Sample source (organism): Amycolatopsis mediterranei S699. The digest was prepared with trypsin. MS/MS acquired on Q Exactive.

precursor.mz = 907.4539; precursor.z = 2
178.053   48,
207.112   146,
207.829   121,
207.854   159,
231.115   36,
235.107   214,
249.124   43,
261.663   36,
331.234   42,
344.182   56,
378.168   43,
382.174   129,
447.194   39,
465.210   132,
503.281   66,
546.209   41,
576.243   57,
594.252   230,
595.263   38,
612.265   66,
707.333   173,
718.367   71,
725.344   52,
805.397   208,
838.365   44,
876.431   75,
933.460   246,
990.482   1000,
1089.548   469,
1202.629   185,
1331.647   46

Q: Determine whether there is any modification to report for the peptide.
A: No reportable modification.

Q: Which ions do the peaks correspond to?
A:
331.234	y(3) +ALK
503.281	y(5) +GD
718.367	y(7) +SQ
805.397	y(8) +S
876.431	y(9) +A
933.460	y(10) +G
990.482	y(11) +G
1089.548	y(12) +V
1202.629	y(13) +L
235.107	b(2) +SF
382.174	b(3) +F
612.265	b(5) +TE
725.344	b(6) +L
465.210	b(4)-18
594.252	b(5)-18
707.333	b(6)-18
207.112	a(2)
249.124	internal FT
344.182	internal TEL

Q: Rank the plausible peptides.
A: SFFTELVGGASSQGDALK 99%